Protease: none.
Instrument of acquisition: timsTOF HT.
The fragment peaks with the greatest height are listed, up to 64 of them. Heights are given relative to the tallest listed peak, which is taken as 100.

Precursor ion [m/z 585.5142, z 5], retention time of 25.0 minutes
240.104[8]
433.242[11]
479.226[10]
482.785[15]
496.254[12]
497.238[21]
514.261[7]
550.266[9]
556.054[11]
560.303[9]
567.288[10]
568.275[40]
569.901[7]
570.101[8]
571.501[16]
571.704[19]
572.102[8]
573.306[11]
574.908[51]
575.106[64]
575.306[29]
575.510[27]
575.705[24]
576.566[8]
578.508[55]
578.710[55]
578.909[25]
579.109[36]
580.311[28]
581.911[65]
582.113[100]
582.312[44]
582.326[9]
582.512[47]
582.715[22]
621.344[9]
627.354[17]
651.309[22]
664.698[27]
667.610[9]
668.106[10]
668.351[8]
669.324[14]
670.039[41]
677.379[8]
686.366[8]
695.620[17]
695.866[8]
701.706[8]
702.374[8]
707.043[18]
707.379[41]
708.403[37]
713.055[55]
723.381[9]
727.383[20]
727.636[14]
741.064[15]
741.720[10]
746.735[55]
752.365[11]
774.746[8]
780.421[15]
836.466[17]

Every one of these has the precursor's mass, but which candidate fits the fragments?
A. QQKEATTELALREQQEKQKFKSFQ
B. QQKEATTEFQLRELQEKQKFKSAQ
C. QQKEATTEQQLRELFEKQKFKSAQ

C, sequence QQKEATTEQQLRELFEKQKFKSAQ.

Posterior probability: 0.99
Labelled peaks:
y4: 433.242
y8 2+: 482.785
b4-H2O: 496.254
b4-NH3: 497.238
b4: 514.261
b5-H2O: 567.288
b5-NH3: 568.275
y5: 580.311
precursor-H2O 5+: 581.911
precursor-NH3 5+: 582.113
precursor-NH3 5+ isotope: 582.312
precursor-NH3 5+ 2nd isotope: 582.512
precursor-NH3 5+ 3rd isotope: 582.715
y15 3+: 627.354
b6-NH3: 669.324
y16 3+: 670.039
y11 2+: 677.379
y6: 708.403
y17 3+: 713.055
y18 3+: 746.735
y19 3+: 780.421
y7: 836.466